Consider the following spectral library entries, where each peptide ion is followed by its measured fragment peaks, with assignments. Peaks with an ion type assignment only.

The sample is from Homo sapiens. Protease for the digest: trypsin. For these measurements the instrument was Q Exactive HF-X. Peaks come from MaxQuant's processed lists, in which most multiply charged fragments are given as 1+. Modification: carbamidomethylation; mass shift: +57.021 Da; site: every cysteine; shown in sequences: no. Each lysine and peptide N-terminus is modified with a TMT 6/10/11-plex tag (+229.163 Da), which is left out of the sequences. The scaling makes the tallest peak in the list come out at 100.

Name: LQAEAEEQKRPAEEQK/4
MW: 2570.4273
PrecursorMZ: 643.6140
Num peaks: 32
101.071 8 imm(Q)
102.055 10 imm(E)
112.087 4 imm(R-NH3)
230.170 100 intact tag
315.259 11 a1
343.254 17 b1
376.276 20 y1
443.318 2 a2
471.312 14 b2
487.307 6 y2-NH3
504.334 9 y2
514.353 2 a3
542.351 10 b3
633.377 6 y3
671.393 18 b4
701.046 2 y14+++
742.431 9 b5
762.421 5 y4
833.457 3 y5
871.472 9 b6
930.509 14 y6
1000.514 3 b7
1571.927 7 y9
1624.899 3 b10-NH3
1641.930 3 b10
1700.970 6 y10
1901.049 12 y12
2030.088 3 y13
2196.159 3 b15
2212.168 14 y15-NH3
2229.188 11 y15
2571.439 74 precursor
Posterior probability: 0.99

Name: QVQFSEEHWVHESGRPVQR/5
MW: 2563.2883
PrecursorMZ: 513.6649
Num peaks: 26
101.071 24 imm(Q)
102.055 17 imm(E)
110.071 88 imm(H)
112.087 8 imm(R-NH3)
120.081 76 imm(F)
158.092 11 y1-NH3
175.119 62 y1
230.170 81 intact tag
303.176 13 y2
330.233 16 a1
358.229 100 b1
429.303 8 a2
457.297 66 b2
499.297 17 y4
585.356 27 b3
782.427 11 y7-NH3
799.453 22 y7
928.496 20 y8
1048.527 16 y9-NH3
1065.554 59 y9
1164.623 65 y10
1350.703 100 y11
1487.761 63 y12
1616.806 19 y13
1727.837 7 y14-H2O
1832.878 30 y15
Posterior probability: 0.99

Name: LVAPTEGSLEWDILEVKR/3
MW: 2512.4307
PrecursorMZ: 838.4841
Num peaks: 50
102.055 2 imm(E)
159.092 13 imm(W)
171.113 2 int. VA
173.128 1 int. SL-CO
175.119 9 y1
181.097 2 int. PT-H2O
199.108 2 int. PT
201.124 2 int. SL
229.119 1 int. DI
230.170 32 intact tag
243.134 1 int. LE
315.259 11 a1
328.150 1 int. PTE
343.254 26 b1
385.172 1 int. PTEG
414.328 3 a2
442.323 22 b2
485.366 2 a3
513.361 21 b3
515.351 1 y2-NH3
532.378 2 y2
614.422 1 y3-NH3
631.447 5 y3
711.460 3 b5
743.462 2 y4-NH3
760.489 4 y4
822.493 4 b6-H2O
840.505 4 b6
856.547 3 y5-NH3
873.574 7 y5
897.525 4 b7
966.547 6 b8-H2O
984.559 8 b8
986.657 36 y6
1079.631 1 b9-H2O
1084.656 3 y7-NH3
1097.643 2 b9
1101.685 6 y7
1226.685 6 b10
1287.764 17 y8
1416.803 9 y9
1527.790 4 b12
1529.890 3 y10
1673.944 8 y12
1802.986 3 y13
1904.041 4 y14
2001.087 32 y15
2072.125 13 y16
2171.190 7 y17
2513.442 100 precursor
Posterior probability: 0.99